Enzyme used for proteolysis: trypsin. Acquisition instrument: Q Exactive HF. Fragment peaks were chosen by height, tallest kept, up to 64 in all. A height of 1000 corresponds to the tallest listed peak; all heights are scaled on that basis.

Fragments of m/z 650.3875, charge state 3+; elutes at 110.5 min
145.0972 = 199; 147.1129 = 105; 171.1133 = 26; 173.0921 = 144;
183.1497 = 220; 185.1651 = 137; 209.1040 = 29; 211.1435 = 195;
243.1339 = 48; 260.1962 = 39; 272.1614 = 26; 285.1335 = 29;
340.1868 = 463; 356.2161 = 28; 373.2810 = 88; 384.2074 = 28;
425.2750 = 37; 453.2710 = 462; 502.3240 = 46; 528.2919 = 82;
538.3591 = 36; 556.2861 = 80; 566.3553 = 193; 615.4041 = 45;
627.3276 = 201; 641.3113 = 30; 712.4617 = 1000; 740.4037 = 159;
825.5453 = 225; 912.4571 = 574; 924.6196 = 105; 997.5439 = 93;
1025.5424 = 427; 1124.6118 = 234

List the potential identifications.
TAVFHALGDIVIPLELIK
Certainty: secure

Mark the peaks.
145.0972 a2, 147.1129 y1, 171.1133 internal-AV, 173.0921 b2, 183.1497 internal-IP-CO, 209.1040 internal-HA, 211.1435 internal-IP, 243.1339 internal-LE, 260.1962 y2, 272.1614 b3, 285.1335 internal-FH, 340.1868 internal-PLE, 356.2161 internal-LEL, 373.2810 y3, 453.2710 internal-IPLE, 502.3240 y4, 528.2919 a5, 556.2861 b5, 566.3553 internal-PLELI, 615.4041 y5, 627.3276 b6, 712.4617 y6, 740.4037 b7, 825.5453 y7, 912.4571 b9, 924.6196 y8, 997.5439 a10, 1025.5424 b10, 1124.6118 b11

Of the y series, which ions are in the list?
y1, y2, y3, y4, y5, y6, y7 and y8.